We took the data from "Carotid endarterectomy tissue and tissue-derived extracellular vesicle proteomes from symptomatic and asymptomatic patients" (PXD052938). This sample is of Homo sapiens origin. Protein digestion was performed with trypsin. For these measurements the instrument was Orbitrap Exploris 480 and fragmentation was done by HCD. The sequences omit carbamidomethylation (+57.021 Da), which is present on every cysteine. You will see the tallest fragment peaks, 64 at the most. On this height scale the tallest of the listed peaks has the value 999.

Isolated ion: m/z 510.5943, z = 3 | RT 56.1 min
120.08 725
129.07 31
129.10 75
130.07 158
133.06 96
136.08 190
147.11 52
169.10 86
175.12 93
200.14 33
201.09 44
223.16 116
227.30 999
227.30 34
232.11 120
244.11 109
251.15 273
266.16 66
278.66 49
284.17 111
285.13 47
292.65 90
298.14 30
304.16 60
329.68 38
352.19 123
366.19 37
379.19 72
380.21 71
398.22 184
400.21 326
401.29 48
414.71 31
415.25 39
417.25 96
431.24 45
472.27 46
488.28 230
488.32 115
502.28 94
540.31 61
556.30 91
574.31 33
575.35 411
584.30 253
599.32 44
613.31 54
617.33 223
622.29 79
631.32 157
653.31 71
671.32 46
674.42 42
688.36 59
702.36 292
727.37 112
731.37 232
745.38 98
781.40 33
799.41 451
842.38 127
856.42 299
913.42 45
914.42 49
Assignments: 120.08 imm F; 129.10 y1-H2O; 147.11 y1; 169.10 internal PA; 201.09 internal AE; 223.16 a2; 251.15 b2; 266.16 y2-H2O; 284.17 y2; 285.13 internal FH; 292.65 b4^2; 298.14 internal PAE; 366.19 b5^2; 380.21 b3-H2O; 398.22 b3; 400.21 y7^2; 414.71 b6^2; 431.24 y3; 502.28 y4; 556.30 a4; 584.30 b4; 613.31 y5-H2O; 631.32 y5; 653.31 internal PAEAFH; 702.36 y6; 731.37 b5; 781.40 y7-H2O; 799.41 y7
Ranking: {"HLFWFPAEAFHK": "high"}
Mods: none; Elemental formula: C78H100N18O15; Monoisotopic mass: 1528.7616 Da; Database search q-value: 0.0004; Protein match: Sushi domain-containing protein 5 (SUSD5, O60279); Protein positions: 292-303; Order not fixed by the main ion series: H1-L2